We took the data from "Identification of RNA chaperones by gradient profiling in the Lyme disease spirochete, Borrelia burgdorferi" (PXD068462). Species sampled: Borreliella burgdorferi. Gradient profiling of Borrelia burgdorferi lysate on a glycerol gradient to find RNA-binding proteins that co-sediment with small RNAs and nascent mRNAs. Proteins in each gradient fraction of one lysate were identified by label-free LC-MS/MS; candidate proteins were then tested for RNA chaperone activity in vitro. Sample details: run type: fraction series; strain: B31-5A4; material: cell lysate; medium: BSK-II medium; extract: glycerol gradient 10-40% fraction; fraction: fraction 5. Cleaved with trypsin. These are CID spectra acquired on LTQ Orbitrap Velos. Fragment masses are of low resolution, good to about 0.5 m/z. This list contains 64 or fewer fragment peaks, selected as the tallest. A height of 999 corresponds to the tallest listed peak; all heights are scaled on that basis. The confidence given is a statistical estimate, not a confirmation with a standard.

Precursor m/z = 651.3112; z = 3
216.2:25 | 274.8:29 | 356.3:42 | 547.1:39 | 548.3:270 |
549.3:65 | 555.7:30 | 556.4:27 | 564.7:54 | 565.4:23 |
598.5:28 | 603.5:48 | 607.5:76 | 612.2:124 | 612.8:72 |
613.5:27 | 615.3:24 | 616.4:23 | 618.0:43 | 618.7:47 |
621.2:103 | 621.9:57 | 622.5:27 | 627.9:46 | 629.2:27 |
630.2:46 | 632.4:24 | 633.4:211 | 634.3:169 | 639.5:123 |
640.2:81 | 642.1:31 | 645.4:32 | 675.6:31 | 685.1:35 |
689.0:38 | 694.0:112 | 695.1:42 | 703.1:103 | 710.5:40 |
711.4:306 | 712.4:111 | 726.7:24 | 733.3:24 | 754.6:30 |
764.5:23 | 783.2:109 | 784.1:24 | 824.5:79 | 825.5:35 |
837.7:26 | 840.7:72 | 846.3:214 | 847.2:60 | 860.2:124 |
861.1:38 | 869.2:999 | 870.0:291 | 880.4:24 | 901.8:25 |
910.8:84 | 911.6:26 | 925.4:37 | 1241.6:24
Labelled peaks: y4 at 548.3, y5 +Y at 711.4, y6 +I at 824.5, y12^2+ at 754.6, y13^2+ +G at 783.2, y14^2+ +D at 840.7, y15^2+ +G at 869.2, b2 +SQ at 216.2, b9 at 880.4, b12 +FTI at 1241.6, b12^2+ at 621.2, b13^2+ +Y at 703.1, y15-18^2+ at 860.2, b12-18^2+ at 612.2, b13-18^2+ at 694.0, y4 M+1 at 549.3, y5 M+1 at 712.4, y6 M+1 at 825.5
Top candidate: SQGDGSYGKFTIYPFER
Confidence in the match: near certain
Not ruled out: -
Formula: C89H126N22O28
Monoisotopic mass: 1950.9112 Da
Error: +0.3 ppm
Matched intensity: 51%
Bonds covered: 8 of 16
Taxon: Borreliella burgdorferi
Precursor neutral mass: 1950.912 Da